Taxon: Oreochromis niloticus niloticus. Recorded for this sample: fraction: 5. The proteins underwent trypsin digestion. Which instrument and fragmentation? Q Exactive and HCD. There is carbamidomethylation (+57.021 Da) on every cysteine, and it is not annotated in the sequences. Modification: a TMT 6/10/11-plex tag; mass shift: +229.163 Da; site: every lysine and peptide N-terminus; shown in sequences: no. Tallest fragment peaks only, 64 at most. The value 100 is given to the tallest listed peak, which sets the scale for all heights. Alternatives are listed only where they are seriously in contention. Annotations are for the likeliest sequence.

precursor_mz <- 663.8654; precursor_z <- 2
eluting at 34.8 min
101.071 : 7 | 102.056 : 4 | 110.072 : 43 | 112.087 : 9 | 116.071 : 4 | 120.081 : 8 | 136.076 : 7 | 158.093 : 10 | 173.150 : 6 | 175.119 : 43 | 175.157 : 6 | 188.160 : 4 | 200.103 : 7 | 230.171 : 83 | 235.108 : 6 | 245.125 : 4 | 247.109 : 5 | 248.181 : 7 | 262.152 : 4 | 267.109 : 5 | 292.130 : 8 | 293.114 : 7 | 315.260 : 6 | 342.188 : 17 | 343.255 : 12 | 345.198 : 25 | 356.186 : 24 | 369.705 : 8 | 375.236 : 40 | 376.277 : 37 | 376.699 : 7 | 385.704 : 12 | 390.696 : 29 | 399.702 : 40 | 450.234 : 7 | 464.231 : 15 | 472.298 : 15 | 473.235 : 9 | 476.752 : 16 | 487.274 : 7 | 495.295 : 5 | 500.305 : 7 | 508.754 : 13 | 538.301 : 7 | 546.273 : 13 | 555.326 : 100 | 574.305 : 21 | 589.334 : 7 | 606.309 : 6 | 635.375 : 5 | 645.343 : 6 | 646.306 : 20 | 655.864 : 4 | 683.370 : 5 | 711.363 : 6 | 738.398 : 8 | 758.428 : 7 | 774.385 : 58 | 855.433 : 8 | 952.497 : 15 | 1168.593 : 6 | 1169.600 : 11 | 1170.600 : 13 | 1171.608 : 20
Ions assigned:
y1 +R	175.119
y2 +S	262.152
y3 +L	375.236
y5 +VD	589.334
y7 +HE	855.433
b1 +L	343.255
b2 +E	472.298
b4 +HE	738.398
b4^2	369.705
b6 +VD	952.497
b6^2	476.752
y1-NH3	158.093
y2-NH3	245.125
y4-NH3	473.235
a1	315.260
Imm-E	102.056
Imm-H	110.072
Imm-R-NH3	112.087
intact tag	230.171
Candidate sequences: {"LEHEVDLSR": "very high"}
Chemical formula: C54[13C]4H96N15[15N]O19
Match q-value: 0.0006
Protein: E3 ubiquitin-protein ligase HUWE1 (HUWE1, I3K1Y5)